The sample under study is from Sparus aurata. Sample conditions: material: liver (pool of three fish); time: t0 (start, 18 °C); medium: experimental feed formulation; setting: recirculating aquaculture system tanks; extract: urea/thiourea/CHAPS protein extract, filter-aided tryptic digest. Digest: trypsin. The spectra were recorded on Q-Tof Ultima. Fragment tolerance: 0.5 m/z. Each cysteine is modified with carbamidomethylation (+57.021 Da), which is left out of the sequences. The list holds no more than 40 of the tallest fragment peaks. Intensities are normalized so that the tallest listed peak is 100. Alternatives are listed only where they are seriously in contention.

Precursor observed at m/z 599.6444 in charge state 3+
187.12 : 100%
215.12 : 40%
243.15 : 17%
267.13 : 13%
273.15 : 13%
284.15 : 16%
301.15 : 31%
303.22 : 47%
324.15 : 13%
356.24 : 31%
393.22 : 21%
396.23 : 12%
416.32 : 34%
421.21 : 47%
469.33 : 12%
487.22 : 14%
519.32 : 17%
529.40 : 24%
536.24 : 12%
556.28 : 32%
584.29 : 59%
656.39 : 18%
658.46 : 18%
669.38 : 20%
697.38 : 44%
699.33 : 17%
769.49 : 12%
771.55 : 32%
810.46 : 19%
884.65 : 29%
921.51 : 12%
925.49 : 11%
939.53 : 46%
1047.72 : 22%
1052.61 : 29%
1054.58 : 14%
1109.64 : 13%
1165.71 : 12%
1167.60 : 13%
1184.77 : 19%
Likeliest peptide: DVDPGEHYILELLGVK
ID confidence: 0.99
Next best: -
Mods: none | Molecular formula: C82H129N19O26 | Share of listed intensity explained: 36% | Bond coverage: 9 of 15 | Source protein: Arginase (ARG1, A0A671WQ21) | Protein positions: 202-217 | Neutral mass: 1795.911 Da | Order taken from the database: D1-V2, D3-E6, G14-K16
Matched peaks:
a2: 187.12
b2: 215.12
y3: 303.22
y4: 416.32
y5: 529.40
y6: 658.46
y7: 771.55
y8: 884.65
y9: 1047.72
y10: 1184.77